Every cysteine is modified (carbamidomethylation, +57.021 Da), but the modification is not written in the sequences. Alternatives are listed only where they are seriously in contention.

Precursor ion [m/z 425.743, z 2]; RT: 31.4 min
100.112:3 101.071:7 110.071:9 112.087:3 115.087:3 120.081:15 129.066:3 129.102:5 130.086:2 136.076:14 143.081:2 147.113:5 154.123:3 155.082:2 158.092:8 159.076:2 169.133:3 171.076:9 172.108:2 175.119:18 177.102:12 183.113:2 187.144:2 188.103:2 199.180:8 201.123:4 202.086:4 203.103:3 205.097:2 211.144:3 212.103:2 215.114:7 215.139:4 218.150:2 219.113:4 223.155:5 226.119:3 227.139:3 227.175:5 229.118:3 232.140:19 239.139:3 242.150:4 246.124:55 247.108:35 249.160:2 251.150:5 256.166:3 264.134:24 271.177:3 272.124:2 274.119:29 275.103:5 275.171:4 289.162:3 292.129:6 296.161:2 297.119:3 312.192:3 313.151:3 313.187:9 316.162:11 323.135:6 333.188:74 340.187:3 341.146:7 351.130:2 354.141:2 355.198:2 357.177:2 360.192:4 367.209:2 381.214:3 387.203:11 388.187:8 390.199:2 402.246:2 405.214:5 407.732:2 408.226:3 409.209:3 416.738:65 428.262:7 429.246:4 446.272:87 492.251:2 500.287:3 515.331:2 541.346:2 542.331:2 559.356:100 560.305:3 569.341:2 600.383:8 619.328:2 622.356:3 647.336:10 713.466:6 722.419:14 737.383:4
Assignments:
ion	m/z
a1	101.07
immonium R-NH3	112.09
immonium Y	136.08
y1-NH3	158.09
int(TG)	159.08
y1	175.12
int(LT-CO)	187.14
int(LL-CO)	199.18
y2-NH3	215.11
int(LT)	215.14
int(LL)	227.18
y2	232.14
a2	264.13
y5-H2O++	271.18
b2-H2O	274.12
b2-NH3	275.10
b2	292.13
y3-NH3	316.16
y3	333.19
b3-H2O	387.20
b3-NH3	388.19
b3	405.21
p-H2O++	416.74
y4-H2O	428.26
y4-NH3	429.25
y4	446.27
b4-H2O	500.29
y5-H2O	541.35
y5-NH3	542.33
y5	559.36
y6	722.42
Call: QYLLTGR
Probability: 99%
Elemental formula: C38H63N11O11
Calculated mass: 849.4709 Da
Matched intensity: 62%
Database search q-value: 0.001
Taxon: Homo sapiens
Measured neutral mass: 849.471 Da

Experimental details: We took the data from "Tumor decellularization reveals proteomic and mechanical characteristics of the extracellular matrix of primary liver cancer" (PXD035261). The sample was taken from Homo sapiens. Protease used: trypsin. Spectra from Orbitrap Fusion Lumos, fragmentation method HCD.